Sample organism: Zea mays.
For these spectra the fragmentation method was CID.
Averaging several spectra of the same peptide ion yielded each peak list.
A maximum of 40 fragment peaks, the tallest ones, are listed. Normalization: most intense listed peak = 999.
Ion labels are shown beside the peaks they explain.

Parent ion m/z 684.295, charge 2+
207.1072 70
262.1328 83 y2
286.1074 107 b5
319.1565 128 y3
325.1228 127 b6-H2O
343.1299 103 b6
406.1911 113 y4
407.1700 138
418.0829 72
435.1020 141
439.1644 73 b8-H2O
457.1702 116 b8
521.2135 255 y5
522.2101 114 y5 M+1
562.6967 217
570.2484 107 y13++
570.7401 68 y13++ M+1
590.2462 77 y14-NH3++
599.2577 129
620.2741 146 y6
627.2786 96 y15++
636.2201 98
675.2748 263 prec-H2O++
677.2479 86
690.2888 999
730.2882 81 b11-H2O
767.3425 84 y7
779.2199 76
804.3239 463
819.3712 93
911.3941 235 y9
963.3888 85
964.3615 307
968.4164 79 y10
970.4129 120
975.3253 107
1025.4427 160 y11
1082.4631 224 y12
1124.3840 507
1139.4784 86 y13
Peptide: GGGGGGGGGSFVDSGN[+0.9840]K - 99%
Share of listed intensity explained: 44%